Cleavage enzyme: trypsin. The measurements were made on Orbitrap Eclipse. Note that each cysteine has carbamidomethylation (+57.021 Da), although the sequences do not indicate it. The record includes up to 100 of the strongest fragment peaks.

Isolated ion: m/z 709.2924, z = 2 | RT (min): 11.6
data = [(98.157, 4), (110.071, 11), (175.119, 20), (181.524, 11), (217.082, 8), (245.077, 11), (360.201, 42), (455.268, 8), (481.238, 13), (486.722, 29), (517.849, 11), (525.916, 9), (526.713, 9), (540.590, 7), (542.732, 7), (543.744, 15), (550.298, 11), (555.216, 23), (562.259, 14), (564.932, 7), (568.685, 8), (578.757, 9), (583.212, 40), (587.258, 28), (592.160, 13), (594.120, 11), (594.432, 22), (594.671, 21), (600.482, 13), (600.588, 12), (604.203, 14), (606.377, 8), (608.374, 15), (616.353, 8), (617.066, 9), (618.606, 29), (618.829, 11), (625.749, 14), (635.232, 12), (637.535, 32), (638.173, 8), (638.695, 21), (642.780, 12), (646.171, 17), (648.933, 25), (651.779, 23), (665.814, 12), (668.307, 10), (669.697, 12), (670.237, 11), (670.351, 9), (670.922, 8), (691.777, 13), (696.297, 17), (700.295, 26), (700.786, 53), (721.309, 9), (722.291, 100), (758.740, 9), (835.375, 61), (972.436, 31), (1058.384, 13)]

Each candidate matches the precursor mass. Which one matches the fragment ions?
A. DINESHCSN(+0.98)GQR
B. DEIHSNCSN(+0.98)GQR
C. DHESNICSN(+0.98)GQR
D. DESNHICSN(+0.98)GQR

D
Matching b and y ions: 7 for A, 9 for B, 9 for C and 14 for D.

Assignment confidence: high, 99%
Fragment ions: 110.071 Imm-H | 175.119 y1 | 217.082 a2 | 245.077 b2 | 360.201 y3 | 486.722 y8 2+ | 543.744 y9 2+ | 555.216 a5 | 562.259 y5 | 583.212 b5 | 587.258 y10 2+ | 642.780 y11-H2O 2+ | 651.779 y11 2+ | 696.297 b6 | 700.295 parent-H2O 2+ | 700.786 parent-NH3 2+ | 722.291 y6 | 835.375 y7 | 972.436 y8 | 1058.384 b9